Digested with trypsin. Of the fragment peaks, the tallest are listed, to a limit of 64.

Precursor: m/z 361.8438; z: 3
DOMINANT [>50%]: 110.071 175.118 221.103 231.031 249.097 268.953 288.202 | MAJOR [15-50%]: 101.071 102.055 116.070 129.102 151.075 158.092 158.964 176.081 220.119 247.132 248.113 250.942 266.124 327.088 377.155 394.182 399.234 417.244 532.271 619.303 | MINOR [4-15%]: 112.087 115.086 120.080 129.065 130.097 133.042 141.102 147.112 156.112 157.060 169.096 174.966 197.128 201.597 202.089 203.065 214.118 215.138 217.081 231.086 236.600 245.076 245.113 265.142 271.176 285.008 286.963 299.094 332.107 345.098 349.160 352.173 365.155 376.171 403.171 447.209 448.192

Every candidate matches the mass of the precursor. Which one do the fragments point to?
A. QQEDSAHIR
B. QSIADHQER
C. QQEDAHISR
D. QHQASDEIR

Option D. b and y ions matched to peaks: 2 for A, 1 for B, 1 for C and 7 for D.

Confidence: 99%
Peak assignments: y1 175.118; y2 288.202; y3 417.244; y4 532.271; y5 619.303; b2 266.124; b3 394.182; y1-NH3 158.092; y2-NH3 271.176; y3-H2O 399.234; b2-H2O 248.113; b2-NH3 249.097; b3-H2O 376.171; b3-NH3 377.155; b4-H2O 447.209; b4-NH3 448.192; a1 101.071; internal SD 203.065; internal DE-CO 217.081; internal DE 245.076; internal SDE 332.107; imm E 102.055; imm H 110.071; imm R-NH3 112.087